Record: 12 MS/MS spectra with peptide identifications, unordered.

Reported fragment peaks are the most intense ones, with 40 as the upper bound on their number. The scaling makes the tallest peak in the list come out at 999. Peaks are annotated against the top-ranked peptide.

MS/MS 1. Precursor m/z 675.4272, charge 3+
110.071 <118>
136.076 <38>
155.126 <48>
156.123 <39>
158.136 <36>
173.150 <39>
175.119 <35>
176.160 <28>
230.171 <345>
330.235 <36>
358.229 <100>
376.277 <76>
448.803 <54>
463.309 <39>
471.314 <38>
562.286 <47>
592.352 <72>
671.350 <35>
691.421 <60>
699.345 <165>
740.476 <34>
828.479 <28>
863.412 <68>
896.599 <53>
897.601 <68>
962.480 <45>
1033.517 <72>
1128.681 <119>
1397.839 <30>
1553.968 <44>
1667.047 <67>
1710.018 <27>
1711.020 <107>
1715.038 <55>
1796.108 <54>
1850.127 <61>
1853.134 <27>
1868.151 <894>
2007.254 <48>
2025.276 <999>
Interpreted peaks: 376.277 y1 +K[+229.1629]; 896.599 y3 +YK[+229.1629]; 448.803 y3^2+; 1553.968 y7; 1667.047 y8 +I; 358.229 b1 +[+229.1629]-Q; 471.314 b2 +I; 1128.681 b6; 330.235 a1; 136.076 immonium Y; 230.171 intact tag
Peptide: [+229.1629]-QIGK[+229.1629]QDYK[+229.1629]K[+229.1629] (confidence 0.90)
Elemental formula: C81[13C]16H162N18[15N]4O23
From protein: Triple QxxK/R motif-containing protein (TRIQK, Q629K1)
Protein's organism: Homo sapiens
Residues whose order the peaks leave open: G3-D6, Y7-K8

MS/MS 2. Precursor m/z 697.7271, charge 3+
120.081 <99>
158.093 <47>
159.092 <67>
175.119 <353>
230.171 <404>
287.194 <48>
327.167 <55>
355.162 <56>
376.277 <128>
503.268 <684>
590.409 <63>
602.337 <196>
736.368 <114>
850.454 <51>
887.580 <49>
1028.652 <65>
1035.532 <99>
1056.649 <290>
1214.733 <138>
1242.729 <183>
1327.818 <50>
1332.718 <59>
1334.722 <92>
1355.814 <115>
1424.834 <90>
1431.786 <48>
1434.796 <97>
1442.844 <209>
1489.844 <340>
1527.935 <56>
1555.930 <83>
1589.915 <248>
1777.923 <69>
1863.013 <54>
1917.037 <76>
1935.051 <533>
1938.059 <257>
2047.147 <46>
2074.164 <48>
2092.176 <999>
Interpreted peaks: 175.119 y1 +R; 736.368 y6; 1035.532 y8 +WI; 1489.844 y10 +PK[+229.1629]; 287.194 b1 +[+229.1629]-G; 503.268 b3 +TD; 602.337 b4 +V; 1056.649 b6 +PK[+229.1629]; 1242.729 b7 +W; 1355.814 b8 +I; 1442.844 b9 +S; 1555.930 b10 +I; 158.093 y1-NH3; 1424.834 b9-H2O; 1028.652 a6; 1214.733 a7; 1327.818 a8; 1527.935 a10; 159.092 immonium W; 230.171 intact tag
Peptide: [+229.1629]-GTDVPK[+229.1629]WISIMTER (confidence 0.99)
Elemental formula: C88[13C]8H157N21[15N]2O26S
Residues whose order the peaks leave open: T2-D3, P5-K6, M11-E13

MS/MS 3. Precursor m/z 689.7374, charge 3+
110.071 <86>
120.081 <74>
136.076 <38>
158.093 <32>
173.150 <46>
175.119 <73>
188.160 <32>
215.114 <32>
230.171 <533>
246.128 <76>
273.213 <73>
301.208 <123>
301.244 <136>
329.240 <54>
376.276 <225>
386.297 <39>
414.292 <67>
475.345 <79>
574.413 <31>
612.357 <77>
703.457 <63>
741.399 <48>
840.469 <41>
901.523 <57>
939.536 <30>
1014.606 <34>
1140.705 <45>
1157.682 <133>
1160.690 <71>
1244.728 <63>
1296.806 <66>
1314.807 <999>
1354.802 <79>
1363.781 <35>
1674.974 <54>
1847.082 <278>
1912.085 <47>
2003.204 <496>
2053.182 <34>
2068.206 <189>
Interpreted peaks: 376.276 y1 +K[+229.1629]; 475.345 y2 +V; 329.240 b1 +[+229.1629]-V; 1674.974 y11-CH4SO; 1140.705 b6-CH4SO; 1354.802 b8-CH4SO; 301.244 a1; 230.171 intact tag
Peptide: [+229.1629]-VM[+15.9949]IK[+229.1629]EEVDSSVK[+229.1629] (confidence 0.90)
Elemental formula: C82[13C]12H162N17[15N]3O28S
From protein: SPATS2-like protein (SPATS2L, Q9NUQ6)
Protein's organism: Homo sapiens
Residues whose order the peaks leave open: M2-S10

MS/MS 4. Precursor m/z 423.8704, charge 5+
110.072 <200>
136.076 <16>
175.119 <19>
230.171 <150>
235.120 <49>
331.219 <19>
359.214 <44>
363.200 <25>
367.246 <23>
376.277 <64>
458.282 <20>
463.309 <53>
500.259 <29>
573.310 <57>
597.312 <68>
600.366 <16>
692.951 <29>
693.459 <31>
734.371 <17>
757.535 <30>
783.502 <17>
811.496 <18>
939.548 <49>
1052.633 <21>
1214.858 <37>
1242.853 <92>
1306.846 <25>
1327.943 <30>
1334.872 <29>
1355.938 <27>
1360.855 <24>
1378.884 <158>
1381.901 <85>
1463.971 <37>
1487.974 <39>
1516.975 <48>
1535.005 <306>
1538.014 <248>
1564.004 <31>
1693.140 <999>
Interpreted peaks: 376.277 y1 +K[+229.1629]; 463.309 y2 +S; 600.366 y3 +H; 757.535 b3 +[+229.1629]-K[+229.1629]AV; 1242.853 b5 +QK[+229.1629]; 1355.938 b6 +I; 1214.858 a5; 1327.943 a6; 110.072 immonium H; 230.171 intact tag
Peptide: [+229.1629]-K[+229.1629]AVQK[+229.1629]IC[+57.0215]HSK[+229.1629] (confidence 0.90)
Elemental formula: C83[13C]16H171N21[15N]4O22S
From protein: PHD and RING finger domain-containing protein 1 (PHRF1, Q9P1Y6)
Protein's organism: Homo sapiens
Residues whose order the peaks leave open: K1-V3, Q4-K5

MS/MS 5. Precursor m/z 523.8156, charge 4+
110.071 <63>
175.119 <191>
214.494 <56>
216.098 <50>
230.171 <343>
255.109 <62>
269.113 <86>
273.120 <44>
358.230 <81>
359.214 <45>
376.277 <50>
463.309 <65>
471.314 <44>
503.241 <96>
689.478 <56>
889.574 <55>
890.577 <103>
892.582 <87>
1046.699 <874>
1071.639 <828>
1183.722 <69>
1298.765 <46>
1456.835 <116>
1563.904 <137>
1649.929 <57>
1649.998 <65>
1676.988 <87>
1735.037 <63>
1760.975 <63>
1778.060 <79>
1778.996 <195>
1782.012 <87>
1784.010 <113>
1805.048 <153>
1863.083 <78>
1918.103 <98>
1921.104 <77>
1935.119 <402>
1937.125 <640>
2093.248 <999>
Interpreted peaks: 175.119 y1 +R; 359.214 b1 +[+229.1629]-E; 1563.904 b7; 1676.988 b8 +L; 1805.048 b9 +Q; 230.171 intact tag
Peptide: [+229.1629]-EMTK[+229.1629]EEK[+229.1629]LQLR (confidence 0.90)
Elemental formula: C83[13C]12H165N20[15N]3O26S
From protein: Translation initiation factor eIF2B subunit delta (EIF2B4, Q9UI10)
Protein's organism: Homo sapiens
Residues whose order the peaks leave open: M2-K7

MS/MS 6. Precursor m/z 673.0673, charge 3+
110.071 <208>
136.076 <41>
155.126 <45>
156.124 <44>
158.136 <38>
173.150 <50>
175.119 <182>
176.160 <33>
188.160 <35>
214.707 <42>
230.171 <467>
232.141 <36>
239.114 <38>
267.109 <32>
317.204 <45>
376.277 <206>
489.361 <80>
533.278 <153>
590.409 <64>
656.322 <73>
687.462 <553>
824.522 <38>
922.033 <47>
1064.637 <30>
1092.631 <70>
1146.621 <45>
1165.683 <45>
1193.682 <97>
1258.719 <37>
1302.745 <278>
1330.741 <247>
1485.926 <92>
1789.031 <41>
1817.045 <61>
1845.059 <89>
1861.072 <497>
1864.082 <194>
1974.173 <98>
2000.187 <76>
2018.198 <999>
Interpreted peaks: 376.277 y1 +K[+229.1629]; 489.361 y2 +I; 590.409 y3 +T; 687.462 y4 +P; 824.522 y5 +H; 317.204 b1 +[+229.1629]-S; 533.278 b3 +TD; 1092.631 b6 +TTK[+229.1629]; 1193.682 b7 +T; 1330.741 b8 +H; 1064.637 a6; 1165.683 a7; 1302.745 a8; 110.071 immonium H; 230.171 intact tag
Peptide: [+229.1629]-STDTTK[+229.1629]THPTIK[+229.1629] (confidence 0.99)
Elemental formula: C80[13C]12H156N19[15N]3O27
From protein: Transcription factor p65 (RELA, Q04206)
Protein's organism: Homo sapiens
Residues whose order the peaks leave open: T2-D3, T4-K6

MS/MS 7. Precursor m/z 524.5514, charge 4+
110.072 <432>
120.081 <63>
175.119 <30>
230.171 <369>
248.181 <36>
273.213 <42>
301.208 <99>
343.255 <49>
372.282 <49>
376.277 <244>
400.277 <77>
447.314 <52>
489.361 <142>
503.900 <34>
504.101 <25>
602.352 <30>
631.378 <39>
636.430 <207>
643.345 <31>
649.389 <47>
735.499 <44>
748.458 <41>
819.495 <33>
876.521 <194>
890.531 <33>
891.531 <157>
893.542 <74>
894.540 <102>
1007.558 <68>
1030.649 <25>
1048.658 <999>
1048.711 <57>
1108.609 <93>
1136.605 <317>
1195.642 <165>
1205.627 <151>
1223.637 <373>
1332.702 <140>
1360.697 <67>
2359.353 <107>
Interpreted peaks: 376.277 y1 +K[+229.1629]; 489.361 y2 +L; 636.430 y3 +F; 735.499 y4 +V; 876.521 b4; 1007.558 b5 +M; 1136.605 b6 +E; 1223.637 b7 +S; 1360.697 b8 +H; 1205.627 b7-H2O; 1108.609 a6; 1195.642 a7; 1332.702 a8; 110.072 immonium H; 120.081 immonium F; 230.171 intact tag
Peptide: [+229.1629]-SSK[+229.1629]DMESHVFLK[+229.1629] (confidence 0.99)
Elemental formula: C85[13C]12H158N19[15N]3O26S
From protein: Mediator of RNA polymerase II transcription subunit 15 (MED15, Q96RN5)
Protein's organism: Homo sapiens
Residues whose order the peaks leave open: S1-D4

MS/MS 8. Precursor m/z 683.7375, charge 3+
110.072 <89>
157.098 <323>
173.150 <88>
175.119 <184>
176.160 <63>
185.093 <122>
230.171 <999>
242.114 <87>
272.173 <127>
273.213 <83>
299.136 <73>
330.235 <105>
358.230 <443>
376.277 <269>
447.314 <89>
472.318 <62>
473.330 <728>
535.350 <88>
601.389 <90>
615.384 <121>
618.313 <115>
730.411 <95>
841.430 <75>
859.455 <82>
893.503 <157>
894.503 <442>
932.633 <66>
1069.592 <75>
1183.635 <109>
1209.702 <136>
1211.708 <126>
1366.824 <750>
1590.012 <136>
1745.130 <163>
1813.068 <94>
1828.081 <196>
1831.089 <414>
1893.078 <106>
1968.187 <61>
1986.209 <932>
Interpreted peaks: 376.277 y1 +K[+229.1629]; 447.314 y2 +A; 932.633 y4 +QK[+229.1629]; 1745.130 y9; 841.430 b5-CH4SO; 230.171 intact tag
Peptide: [+42.0106]-M[+15.9949]DK[+229.1629]NELVQK[+229.1629]AK[+229.1629] (confidence 0.90)
Elemental formula: C81[13C]12H160N19[15N]3O26S
From protein: 14-3-3 protein zeta/delta (YWHAZ, P63104)
Protein's organism: Homo sapiens
Residues whose order the peaks leave open: M1-D2, K3-V7, Q8-K9

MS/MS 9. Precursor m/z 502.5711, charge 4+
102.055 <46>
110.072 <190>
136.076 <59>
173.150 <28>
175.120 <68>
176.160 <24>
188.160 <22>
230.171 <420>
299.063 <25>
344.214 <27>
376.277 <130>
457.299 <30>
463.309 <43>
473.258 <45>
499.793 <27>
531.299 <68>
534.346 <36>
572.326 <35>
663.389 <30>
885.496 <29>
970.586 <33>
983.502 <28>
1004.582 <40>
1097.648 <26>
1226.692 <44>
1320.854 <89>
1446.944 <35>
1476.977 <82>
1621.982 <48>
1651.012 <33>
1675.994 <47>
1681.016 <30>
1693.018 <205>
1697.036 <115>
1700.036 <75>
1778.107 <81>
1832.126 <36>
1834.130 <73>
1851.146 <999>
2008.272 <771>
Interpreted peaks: 376.277 y1 +K[+229.1629]; 534.346 y3 +SA; 663.389 y4 +E; 1476.977 y7 +K[+229.1629]K[+229.1629]V; 531.299 b3 +[+229.1629]-SVD; 102.055 immonium E; 230.171 intact tag
Peptide: [+229.1629]-SVDK[+229.1629]K[+229.1629]VESAK[+229.1629] (confidence 0.90)
Elemental formula: C78[13C]16H163N17[15N]4O25
Residues whose order the peaks leave open: S1-D3, K4-V6, S8-A9

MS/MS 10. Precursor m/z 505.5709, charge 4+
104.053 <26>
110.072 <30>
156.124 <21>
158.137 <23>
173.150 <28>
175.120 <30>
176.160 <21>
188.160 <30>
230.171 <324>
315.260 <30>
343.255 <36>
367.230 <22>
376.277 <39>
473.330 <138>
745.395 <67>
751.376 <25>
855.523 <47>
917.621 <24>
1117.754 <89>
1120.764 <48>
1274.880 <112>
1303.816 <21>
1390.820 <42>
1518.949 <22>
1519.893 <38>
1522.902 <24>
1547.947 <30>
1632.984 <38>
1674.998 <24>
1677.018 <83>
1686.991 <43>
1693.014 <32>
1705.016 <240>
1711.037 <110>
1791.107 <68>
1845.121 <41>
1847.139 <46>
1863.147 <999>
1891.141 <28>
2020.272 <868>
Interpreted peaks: 376.277 y1 +K[+229.1629]; 473.330 y2 +P; 917.621 y4 +SK[+229.1629]; 1274.880 y5 +K[+229.1629]; 1677.018 y9; 343.255 b1 +[+229.1629]-I; 745.395 b5; 315.260 a1; 230.171 intact tag
Peptide: [+229.1629]-ISEADK[+229.1629]SK[+229.1629]PK[+229.1629] (confidence 0.90)
Elemental formula: C79[13C]16H163N17[15N]4O25
From protein: Leucine--tRNA ligase, mitochondrial (LARS2, Q15031)
Protein's organism: Homo sapiens
Residues whose order the peaks leave open: S2-D5, S7-K8

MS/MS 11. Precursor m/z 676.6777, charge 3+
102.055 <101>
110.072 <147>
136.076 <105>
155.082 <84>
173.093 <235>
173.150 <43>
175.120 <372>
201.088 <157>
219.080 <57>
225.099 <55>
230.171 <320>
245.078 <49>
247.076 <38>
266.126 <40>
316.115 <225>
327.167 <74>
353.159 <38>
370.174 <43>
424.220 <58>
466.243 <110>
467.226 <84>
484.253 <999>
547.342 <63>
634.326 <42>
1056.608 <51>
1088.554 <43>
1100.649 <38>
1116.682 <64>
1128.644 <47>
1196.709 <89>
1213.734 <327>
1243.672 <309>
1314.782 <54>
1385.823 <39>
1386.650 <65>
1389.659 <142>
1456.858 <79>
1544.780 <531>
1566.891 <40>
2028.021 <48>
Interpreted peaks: 175.120 y1 +R; 484.253 y4 +PPD; 634.326 b4; 1128.644 b6 +K[+229.1629]H; 1243.672 b7 +D; 1544.780 b9 +WD; 370.174 y3-NH3; 466.243 y4-H2O; 467.226 y4-NH3; 1100.649 a6; 2028.021 precursor; 102.055 immonium E; 110.072 immonium H; 230.171 intact tag
Peptide: [+229.1629]-SSTEK[+229.1629]HDWDPPDR (confidence 0.90)
Elemental formula: C82[13C]8H136N22[15N]2O29
From protein: Sorbin and SH3 domain-containing protein 2 (SORBS2, O94875)
Protein's organism: Homo sapiens
Residues whose order the peaks leave open: S1-E4, K5-H6, W8-D9, P10-D12

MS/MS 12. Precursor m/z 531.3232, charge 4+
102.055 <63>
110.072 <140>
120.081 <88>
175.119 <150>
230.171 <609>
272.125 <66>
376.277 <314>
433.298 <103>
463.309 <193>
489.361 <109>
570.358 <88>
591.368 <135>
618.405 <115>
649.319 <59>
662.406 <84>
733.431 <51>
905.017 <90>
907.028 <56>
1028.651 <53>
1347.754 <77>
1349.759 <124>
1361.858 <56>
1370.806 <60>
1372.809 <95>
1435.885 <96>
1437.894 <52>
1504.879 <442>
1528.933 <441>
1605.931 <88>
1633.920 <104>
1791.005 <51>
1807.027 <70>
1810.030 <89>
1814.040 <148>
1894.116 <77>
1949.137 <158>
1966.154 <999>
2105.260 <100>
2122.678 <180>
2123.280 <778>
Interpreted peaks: 376.277 y1 +K[+229.1629]; 489.361 y2 +L; 618.405 y3 +E; 733.431 y4 +D; 1504.879 b7; 1633.920 b8 +E; 1605.931 a8; 102.055 immonium E; 230.171 intact tag
Peptide: [+229.1629]-MK[+229.1629]K[+229.1629]ANEDELK[+229.1629] (confidence 0.90)
Elemental formula: C82[13C]16H168N18[15N]4O26S
From protein: 26S proteasome non-ATPase regulatory subunit 6 (PSMD6, Q15008)
Protein's organism: Homo sapiens
Residues whose order the peaks leave open: M1-E6

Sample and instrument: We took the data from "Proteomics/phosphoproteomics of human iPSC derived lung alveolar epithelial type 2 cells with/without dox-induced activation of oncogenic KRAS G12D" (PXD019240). Species: Homo sapiens. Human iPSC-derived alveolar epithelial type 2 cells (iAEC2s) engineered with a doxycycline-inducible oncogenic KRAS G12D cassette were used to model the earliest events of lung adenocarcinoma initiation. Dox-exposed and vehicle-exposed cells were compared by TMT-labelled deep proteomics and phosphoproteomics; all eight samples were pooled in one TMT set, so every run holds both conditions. The digesting enzyme was trypsin. Instrument | Q Exactive HF-X. Processing: isotope clusters collapsed and converted to charge 1; other peaks left as measured.